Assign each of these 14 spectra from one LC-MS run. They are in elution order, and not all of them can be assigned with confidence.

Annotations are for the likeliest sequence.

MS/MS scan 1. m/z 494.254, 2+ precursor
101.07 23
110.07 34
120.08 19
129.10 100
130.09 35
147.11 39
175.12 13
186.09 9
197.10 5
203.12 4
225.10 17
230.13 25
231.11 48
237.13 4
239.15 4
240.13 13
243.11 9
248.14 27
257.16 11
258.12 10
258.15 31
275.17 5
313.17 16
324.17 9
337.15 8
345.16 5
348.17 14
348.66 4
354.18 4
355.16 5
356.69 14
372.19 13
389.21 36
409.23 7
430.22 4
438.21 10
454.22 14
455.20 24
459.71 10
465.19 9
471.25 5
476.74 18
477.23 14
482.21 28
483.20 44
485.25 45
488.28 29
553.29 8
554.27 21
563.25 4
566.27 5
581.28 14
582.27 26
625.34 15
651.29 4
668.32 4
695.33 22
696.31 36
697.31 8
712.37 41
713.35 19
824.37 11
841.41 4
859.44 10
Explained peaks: none made
Putative peptide: no peptide assigned

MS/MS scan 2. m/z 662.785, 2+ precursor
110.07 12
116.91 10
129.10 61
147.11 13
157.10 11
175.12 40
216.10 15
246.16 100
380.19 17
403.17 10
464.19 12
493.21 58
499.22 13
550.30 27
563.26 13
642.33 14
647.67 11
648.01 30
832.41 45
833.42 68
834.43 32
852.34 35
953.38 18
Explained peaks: y1 = 175.12, y3 = 464.19, y4 = 563.26, y6 = 852.34, y7 = 953.38, b2 = 157.10, a2 = 129.10
Putative peptide: GVTNTC[+57.0215]EVC[+57.0215]ER
Posterior probability: 95%

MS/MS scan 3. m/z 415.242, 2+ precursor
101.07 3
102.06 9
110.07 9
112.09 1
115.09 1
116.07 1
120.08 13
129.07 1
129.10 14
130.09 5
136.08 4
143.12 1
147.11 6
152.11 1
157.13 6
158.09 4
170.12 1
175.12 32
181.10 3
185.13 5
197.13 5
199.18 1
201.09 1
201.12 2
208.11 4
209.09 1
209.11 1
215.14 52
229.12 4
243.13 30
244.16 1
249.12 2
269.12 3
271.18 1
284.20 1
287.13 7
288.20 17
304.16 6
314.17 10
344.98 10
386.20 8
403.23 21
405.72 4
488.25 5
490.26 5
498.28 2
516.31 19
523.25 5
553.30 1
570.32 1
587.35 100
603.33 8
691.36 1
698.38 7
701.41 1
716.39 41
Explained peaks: y1 = 175.12, y2 = 304.16, y3 = 403.23, y4 = 516.31, y5 = 587.35, y6 = 716.39, b2 = 243.13, b3 = 314.17, y1-NH3 = 158.09, y2-NH3 = 287.13, y3-NH3 = 386.20, y5-NH3 = 570.32, y6-H2O = 698.38, a2 = 215.14, int. AI-CO = 157.13, int. AI = 185.13, int. EA = 201.09, int. VE-CO = 201.12, int. VE = 229.12, int. AIV = 284.20, immonium E = 102.06, immonium R-NH3 = 112.09
Putative peptide: LEAIVER
Posterior probability: 65%
Close rivals: IEAIVER 30%

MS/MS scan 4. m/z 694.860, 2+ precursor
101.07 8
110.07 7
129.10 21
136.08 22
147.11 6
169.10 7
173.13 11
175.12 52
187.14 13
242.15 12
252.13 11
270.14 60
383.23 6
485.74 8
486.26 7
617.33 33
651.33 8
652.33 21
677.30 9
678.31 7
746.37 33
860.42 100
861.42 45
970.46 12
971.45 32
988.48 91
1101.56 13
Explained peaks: y1 = 175.12, y5 = 617.33, y6 = 746.37, y7 = 860.42, y8 = 988.48, y9 = 1101.56, y4-NH3 = 486.26, y8-H2O = 970.46, y8-NH3 = 971.45, y8-H2O(2+) = 485.74, b2-H2O = 169.10, b3-H2O = 270.14, b4-H2O = 383.23, int. LQ = 242.15, immonium Q = 101.07
Putative peptide: VSTLQNENNTLR
Posterior probability: 99%

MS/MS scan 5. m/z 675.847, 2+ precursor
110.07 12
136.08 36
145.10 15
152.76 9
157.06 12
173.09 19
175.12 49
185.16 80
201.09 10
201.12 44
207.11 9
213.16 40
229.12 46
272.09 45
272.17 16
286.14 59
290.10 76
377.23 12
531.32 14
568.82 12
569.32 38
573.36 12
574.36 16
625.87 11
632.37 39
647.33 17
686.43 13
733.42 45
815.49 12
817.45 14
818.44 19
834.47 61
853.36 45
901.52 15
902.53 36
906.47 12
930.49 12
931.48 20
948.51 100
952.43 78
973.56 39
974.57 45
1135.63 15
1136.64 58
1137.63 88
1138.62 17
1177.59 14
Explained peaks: y1 = 175.12, y5 = 531.32, y6 = 632.37, y7 = 733.42, y8 = 834.47, y9 = 948.51, b3 = 290.10, y8-NH3 = 817.45, y9-H2O = 930.49, y9-NH3 = 931.48, b2-H2O = 157.06, b3-H2O = 272.09
Putative peptide: SSDLNTTTTAALR
Posterior probability: 99%

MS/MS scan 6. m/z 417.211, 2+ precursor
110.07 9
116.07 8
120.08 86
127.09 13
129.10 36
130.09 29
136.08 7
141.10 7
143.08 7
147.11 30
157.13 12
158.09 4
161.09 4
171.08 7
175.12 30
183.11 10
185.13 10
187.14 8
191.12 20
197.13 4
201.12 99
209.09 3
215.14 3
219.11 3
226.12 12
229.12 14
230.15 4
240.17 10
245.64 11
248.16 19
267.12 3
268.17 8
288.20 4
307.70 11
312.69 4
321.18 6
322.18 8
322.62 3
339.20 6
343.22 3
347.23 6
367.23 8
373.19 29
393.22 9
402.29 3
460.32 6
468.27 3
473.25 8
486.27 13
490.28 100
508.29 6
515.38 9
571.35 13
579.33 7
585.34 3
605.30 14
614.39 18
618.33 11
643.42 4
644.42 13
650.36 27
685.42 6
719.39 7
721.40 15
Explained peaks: y1 = 175.12, y2 = 322.18, y3 = 393.22, y4 = 490.28, y4(2+) = 245.64, y5 = 605.30, b2 = 229.12, y1-NH3 = 158.09, y4-NH3 = 473.25, a2 = 201.12, int. AF-CO = 191.12, int. AF = 219.11, immonium F = 120.08
Putative peptide: DLDPAFR
Posterior probability: 80%
Close rivals: other 20%

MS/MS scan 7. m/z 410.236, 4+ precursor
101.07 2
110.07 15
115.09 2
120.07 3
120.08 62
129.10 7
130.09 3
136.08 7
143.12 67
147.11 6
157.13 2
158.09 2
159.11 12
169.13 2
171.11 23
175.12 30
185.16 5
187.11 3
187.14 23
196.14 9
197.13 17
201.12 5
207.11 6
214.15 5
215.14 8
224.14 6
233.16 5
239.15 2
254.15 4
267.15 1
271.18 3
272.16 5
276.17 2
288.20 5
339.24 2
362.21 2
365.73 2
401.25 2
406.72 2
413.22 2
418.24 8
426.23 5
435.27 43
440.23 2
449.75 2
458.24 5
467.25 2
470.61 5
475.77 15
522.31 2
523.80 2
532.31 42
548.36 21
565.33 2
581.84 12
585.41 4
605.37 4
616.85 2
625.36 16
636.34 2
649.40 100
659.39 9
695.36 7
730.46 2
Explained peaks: none made
Putative peptide: unknown

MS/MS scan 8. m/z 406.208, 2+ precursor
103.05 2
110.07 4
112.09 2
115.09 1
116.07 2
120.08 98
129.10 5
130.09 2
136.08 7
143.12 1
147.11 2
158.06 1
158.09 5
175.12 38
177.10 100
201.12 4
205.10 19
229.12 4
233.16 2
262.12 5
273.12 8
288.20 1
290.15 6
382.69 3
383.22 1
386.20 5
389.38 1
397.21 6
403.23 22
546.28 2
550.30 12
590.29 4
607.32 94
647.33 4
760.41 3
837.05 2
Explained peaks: y1 = 175.12, y3 = 403.23, y4 = 550.30, y5 = 607.32, b2 = 205.10, b3 = 262.12, y1-NH3 = 158.09, y3-NH3 = 386.20, y5-NH3 = 590.29, a2 = 177.10, prec-H2O(2+) = 397.21, int. VE-CO = 201.12, int. VE = 229.12, immonium R-NH3 = 112.09, immonium F = 120.08
Putative peptide: GFGFVER
Posterior probability: 65%
Close rivals: other 35%

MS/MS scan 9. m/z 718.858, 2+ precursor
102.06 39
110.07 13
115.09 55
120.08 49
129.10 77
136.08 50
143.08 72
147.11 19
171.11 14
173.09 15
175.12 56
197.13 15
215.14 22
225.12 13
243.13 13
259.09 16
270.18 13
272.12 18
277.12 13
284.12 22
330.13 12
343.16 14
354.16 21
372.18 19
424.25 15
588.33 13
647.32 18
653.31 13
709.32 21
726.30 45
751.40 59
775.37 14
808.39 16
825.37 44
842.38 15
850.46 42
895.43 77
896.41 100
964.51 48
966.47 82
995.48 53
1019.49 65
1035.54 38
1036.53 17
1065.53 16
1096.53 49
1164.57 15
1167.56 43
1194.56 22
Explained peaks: y1 = 175.12, y6 = 709.32, y7 = 808.39, y8 = 895.43, y9 = 966.47, y10 = 1065.53, y11 = 1194.56, b2 = 243.13, b3 = 372.18, b2-H2O = 225.12, b3-H2O = 354.16, a1 = 102.06, a2 = 215.14, immonium F = 120.08
Putative peptide: EIEVASVDSFQGR
Posterior probability: 85%
Close rivals: other 15%

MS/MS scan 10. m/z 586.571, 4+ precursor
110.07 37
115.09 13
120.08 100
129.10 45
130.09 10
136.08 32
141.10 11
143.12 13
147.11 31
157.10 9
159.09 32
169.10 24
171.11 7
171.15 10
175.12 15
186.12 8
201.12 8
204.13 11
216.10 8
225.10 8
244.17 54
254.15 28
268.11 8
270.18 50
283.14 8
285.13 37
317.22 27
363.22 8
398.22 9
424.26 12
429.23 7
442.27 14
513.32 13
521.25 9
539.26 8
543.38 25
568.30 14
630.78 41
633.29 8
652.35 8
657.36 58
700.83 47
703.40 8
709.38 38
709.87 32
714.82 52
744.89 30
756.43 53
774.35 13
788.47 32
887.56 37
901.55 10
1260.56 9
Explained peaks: none made
Putative peptide: none found

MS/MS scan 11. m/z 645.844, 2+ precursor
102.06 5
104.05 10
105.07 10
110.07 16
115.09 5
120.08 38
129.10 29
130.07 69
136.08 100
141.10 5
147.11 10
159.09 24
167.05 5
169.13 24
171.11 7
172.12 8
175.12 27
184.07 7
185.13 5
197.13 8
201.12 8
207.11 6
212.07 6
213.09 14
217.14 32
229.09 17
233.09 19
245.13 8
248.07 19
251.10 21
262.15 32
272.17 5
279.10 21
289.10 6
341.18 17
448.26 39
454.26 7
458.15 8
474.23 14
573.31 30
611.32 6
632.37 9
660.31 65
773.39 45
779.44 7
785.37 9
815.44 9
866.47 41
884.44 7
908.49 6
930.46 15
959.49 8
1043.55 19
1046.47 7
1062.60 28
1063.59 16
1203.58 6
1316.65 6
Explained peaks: y1 = 175.12, y2 = 262.15, y6 = 632.37, y7 = 779.44, y8 = 866.47, y10 = 1062.60, b2 = 229.09, b2-NH3 = 212.07, immonium F = 120.08
Putative peptide: NNPVSFSGLLSR
Posterior probability: 95%

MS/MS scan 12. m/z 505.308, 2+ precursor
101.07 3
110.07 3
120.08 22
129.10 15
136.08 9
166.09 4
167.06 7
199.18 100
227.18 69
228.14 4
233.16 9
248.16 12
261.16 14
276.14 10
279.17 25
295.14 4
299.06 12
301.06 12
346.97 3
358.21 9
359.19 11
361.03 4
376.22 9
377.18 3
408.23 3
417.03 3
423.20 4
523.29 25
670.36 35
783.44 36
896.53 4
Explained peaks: y2 = 248.16, y3 = 376.22, y4 = 523.29, y5 = 670.36, y6 = 783.44, y7 = 896.53, b2 = 227.18, y1-H2O = 129.10, y3-H2O = 358.21, y3-NH3 = 359.19, a2 = 199.18, int. IF-CO = 233.16, int. IF = 261.16, int. FQ = 276.14, int. FF = 295.14, int. FQT = 377.18, int. IFF = 408.23, int. FFQ = 423.20, immonium Q = 101.07, immonium F = 120.08
Putative peptide: ILIFFQTK
Posterior probability: 99%

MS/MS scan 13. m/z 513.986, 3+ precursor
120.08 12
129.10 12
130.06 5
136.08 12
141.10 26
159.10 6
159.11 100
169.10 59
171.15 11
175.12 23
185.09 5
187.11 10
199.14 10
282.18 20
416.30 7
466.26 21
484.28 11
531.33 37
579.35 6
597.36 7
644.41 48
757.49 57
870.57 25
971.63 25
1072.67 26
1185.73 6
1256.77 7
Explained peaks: none made
Putative peptide: unassigned

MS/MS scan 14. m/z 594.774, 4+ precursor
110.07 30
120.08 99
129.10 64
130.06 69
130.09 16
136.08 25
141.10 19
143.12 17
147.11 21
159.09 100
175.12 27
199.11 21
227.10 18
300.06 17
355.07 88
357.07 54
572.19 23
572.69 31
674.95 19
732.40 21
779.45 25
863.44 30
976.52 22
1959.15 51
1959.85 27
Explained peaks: none made
Putative peptide: unassigned

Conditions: Digestion: trypsin. Instrument = Q Exactive.